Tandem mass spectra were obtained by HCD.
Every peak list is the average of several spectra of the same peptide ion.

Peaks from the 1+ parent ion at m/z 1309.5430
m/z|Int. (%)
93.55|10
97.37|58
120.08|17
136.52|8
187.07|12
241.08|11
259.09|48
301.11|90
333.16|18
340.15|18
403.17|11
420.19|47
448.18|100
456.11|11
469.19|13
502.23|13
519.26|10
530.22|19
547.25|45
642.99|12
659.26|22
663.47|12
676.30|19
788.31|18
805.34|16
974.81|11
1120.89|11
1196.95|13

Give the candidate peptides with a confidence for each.
DANFVEEVEEE, probability 0.99

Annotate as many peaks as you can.
immonium F = 120.08 | b2 = 187.07 | y2-H2O = 259.09 | b3 = 301.11 | internal-ANF = 333.16 | a4 = 420.19 | b4 = 448.18 | a5 = 519.26 | b5-NH3 = 530.22 | b5 = 547.25 | b6-NH3 = 659.26 | b6 = 676.30 | b7-NH3 = 788.31 | b7 = 805.34

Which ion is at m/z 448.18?
The signal at m/z 448.18 corresponds to b4, namely the first 4 residues (DANF), charge 1+.

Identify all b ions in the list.
b2, b3, b4, b5, b6 and b7.